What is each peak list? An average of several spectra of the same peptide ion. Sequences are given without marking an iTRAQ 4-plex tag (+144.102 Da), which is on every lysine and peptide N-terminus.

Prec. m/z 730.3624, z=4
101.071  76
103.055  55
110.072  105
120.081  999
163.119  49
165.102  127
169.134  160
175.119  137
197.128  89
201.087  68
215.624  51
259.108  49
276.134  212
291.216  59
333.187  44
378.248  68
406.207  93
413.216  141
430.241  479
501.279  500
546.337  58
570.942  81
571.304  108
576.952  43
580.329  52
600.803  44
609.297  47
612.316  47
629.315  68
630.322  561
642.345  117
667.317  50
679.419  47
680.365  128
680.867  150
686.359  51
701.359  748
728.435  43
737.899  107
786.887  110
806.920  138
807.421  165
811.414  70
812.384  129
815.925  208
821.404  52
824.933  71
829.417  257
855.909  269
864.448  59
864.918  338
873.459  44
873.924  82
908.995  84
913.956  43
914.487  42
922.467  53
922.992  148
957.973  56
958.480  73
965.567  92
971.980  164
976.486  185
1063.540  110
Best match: RSNS[Phospho]APLIHGLSDSSPVFQAEAPSAR, probability 0.75 or RS[Phospho]NSAPLIHGLSDSSPVFQAEAPSAR, probability 0.25
Source protein: P2R1A-PPP2R2A-interacting phosphatase regulator 1 (Pabir1, Q9DB52)
Fragment ions (best match):
101.071	imm. Q
110.072	imm. H
120.081	imm. F
169.134	int PV-CO
175.119	y1
197.128	int PV
201.087	int AE
215.624	y4^2
276.134	int FQ
333.187	y3
406.207	y8-H2O^2
413.216	y4-NH3
430.241	y4
501.279	y5
571.304	b4-H3PO4
580.329	b10-H3PO4^2
600.803	b9^2
612.316	y6-H2O
629.315	b10^2
630.322	y6
642.345	b5-H3PO4
701.359	y7
737.899	b13-H3PO4^2
786.887	b13^2
811.414	y8-H2O
812.384	y8-NH3
821.404	b14-H2O^2
824.933	b15-H3PO4^2
829.417	y8
864.918	b15-H2O^2
873.459	b16-H3PO4^2
873.924	b15^2
922.992	b17-H3PO4^2
958.480	y9-H2O
965.567	b8-H3PO4
971.980	b17^2
976.486	y9
1063.540	b8

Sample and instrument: Taxon: Mus musculus. How were the ions fragmented? By HCD.